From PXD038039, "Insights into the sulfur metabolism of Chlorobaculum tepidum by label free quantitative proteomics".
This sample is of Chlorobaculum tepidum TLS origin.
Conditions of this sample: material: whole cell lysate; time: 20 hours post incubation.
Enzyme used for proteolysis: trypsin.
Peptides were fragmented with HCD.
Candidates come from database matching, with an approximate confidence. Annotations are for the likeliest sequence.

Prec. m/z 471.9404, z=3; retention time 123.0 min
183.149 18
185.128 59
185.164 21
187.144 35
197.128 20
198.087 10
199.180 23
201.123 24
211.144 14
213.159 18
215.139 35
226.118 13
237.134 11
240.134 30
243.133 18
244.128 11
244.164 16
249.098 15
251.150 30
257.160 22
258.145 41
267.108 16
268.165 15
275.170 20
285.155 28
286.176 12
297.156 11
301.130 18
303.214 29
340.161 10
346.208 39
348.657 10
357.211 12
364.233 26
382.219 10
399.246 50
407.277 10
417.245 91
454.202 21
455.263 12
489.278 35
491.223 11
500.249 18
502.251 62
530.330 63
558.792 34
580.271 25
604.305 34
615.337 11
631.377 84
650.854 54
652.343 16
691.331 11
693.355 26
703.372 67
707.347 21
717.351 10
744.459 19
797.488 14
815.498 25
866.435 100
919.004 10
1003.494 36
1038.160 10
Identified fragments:
275.170  y2 +QK
346.208  y3 +A
417.245  y4 +A
530.330  y5 +I
631.377  y6 +T
744.459  y7 +L
815.498  y8 +A
285.155  b3 +NGL
500.249  b5 +QS
258.145  y2-NH3
797.488  y8-H2O
399.246  y8-H2O^2+
652.343  b7-H2O
257.160  a3
268.165  internal ALT-H2O
286.176  internal ALT
357.211  internal TIAA
Peptide: NGLQSVALTIAAQK, probability 0.99
Mods: none | Chemical formula: C61H108N18O20 | Calculated monoisotopic mass: 1412.7987 Da | Error: +0.5 ppm | Matched intensity: 33% | From protein: Protoporphyrinogen oxidase, putative (CT1898, Q8KB91) | Organism: Chlorobaculum tepidum | Measured neutral mass: 1412.799 Da | Order not shown by the fragments: N1-L3, Q4-S5, Q13-K14